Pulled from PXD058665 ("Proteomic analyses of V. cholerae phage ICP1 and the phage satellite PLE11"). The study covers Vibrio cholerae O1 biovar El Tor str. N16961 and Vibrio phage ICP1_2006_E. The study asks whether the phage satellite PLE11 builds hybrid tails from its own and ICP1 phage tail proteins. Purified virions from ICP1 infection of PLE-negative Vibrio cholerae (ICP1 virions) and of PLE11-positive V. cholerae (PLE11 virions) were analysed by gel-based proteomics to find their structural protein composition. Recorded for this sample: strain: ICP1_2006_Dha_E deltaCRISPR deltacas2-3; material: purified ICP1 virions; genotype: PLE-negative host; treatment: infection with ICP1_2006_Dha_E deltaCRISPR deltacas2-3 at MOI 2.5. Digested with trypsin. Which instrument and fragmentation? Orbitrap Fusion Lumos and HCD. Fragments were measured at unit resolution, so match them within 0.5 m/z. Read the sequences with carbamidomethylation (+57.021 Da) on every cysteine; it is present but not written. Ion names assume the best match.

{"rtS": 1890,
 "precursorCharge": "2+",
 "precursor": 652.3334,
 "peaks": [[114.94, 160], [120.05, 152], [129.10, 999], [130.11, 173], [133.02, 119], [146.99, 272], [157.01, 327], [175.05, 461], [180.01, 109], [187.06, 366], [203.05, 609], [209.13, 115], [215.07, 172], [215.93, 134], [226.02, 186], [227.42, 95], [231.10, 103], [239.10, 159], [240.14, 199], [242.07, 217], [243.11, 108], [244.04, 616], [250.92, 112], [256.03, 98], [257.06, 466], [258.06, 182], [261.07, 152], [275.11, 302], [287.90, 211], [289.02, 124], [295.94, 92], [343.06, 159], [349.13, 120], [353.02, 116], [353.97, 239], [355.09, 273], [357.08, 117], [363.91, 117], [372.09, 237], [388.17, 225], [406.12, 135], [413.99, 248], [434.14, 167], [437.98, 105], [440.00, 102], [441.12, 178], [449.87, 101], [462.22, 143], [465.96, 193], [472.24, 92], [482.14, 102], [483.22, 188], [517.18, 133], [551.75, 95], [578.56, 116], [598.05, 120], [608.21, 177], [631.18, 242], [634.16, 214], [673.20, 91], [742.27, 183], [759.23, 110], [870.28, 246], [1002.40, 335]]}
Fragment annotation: 146.99 -> y1, 275.11 -> y2, 388.17 -> y3, 517.18 -> y4, 631.18 -> y5, 1002.40 -> y8, 203.05 -> b2, 673.20 -> b6, 129.10 -> y1-H2O, 257.06 -> y2-H2O, 742.27 -> y6-NH3, 175.05 -> a2, 759.23 -> y6 or a7
Candidate: SDVDQQNELKK (prob. 99%)
Mods: none
Formula: C53H90N16O22
Monoisotopic mass: 1302.6416 Da
Error: +8.2 ppm
Share of listed intensity explained: 34%
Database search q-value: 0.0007
Protein match: Pyridoxine 5'-phosphate synthase (pdxJ, Q9KPB5)
Location: 164-174
Order not fixed by the main ion series: S1-D2, D4-Q6